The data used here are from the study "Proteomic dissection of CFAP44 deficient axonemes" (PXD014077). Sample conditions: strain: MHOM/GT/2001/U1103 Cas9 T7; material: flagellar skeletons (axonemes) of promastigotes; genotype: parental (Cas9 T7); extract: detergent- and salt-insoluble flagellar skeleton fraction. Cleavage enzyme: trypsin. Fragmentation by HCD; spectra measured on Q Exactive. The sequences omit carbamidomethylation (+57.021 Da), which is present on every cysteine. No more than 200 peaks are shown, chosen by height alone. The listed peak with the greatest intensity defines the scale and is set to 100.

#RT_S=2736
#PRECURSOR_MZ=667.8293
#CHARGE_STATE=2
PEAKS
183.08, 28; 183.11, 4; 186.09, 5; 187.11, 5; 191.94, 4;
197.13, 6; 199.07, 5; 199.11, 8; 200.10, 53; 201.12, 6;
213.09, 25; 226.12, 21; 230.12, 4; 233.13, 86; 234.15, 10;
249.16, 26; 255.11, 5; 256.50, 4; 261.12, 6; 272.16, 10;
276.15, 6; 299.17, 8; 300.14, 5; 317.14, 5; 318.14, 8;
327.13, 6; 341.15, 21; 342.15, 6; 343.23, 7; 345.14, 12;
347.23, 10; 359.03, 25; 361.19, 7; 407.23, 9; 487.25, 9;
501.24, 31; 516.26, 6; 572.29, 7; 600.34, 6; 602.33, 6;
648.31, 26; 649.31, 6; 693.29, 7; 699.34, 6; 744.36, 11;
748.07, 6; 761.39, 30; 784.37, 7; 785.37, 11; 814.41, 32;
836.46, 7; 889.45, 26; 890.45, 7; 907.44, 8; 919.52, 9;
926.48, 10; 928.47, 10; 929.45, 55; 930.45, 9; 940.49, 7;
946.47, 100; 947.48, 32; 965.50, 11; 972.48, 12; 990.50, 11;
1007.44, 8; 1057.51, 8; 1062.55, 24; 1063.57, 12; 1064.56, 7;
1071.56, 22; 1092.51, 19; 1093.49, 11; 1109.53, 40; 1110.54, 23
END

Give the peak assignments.
226.12 → b3
299.17 → int. GQL
318.14 → int. GPY
327.13 → y3-H2O
345.14 → y3
487.25 → b9-NH3++
501.24 → y4
648.31 → y5
649.31 → y5 isotope
744.36 → y6-NH3
761.39 → y6
889.45 → y7
890.45 → y7 isotope
928.47 → y8-H2O
929.45 → y8-NH3
930.45 → y8-NH3 isotope
946.47 → y8
947.48 → y8 isotope
990.50 → b9
1092.51 → y9-NH3
1109.53 → y9

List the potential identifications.
AGPYGQLFRPDN
Reliability: 0.99
Could also be: none found